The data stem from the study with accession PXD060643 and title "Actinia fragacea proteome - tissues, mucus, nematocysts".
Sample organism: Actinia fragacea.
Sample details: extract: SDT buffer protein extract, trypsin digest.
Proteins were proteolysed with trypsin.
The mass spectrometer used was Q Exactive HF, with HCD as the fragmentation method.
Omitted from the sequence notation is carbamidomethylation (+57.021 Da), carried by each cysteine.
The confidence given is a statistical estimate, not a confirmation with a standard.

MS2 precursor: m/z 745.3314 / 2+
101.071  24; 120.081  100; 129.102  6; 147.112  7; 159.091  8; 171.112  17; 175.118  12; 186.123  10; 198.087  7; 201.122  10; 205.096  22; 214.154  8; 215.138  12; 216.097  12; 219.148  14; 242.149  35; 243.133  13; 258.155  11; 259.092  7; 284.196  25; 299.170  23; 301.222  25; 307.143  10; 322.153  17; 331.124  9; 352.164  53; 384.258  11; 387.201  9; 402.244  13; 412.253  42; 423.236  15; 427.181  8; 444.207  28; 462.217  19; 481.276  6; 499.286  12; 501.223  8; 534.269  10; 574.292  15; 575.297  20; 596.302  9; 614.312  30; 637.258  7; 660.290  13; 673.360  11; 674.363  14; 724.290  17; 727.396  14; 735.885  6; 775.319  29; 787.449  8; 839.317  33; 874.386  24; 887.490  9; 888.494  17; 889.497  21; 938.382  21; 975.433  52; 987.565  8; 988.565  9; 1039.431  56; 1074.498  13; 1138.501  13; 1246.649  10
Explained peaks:
  175.118 y1 +R
  322.153 y2 +M[Oxidation]
  637.258 y5 +AED
  724.290 y6 +S
  839.317 y7 +D
  938.382 y8 +V
  1039.431 y9 +T
  1138.501 y10 +V
  205.096 b2 +FG
  352.164 b3 +F
  258.155 y2-CH4SO
  660.290 y6-CH4SO
  775.319 y7-CH4SO
  874.386 y8-CH4SO
  975.433 y9-CH4SO
  1074.498 y10-CH4SO
  534.269 b5-H2O
  120.081 imm F
Leading candidate: FGFVTVDSAEDM[Oxidation]R
Confidence: near certain
Error: -4.9 ppm
Explained intensity: 43%
Bond coverage: 9 of 12
Specificity: one end was not made by the enzyme
Order not fixed by the main ion series: F1-G2, A9-D11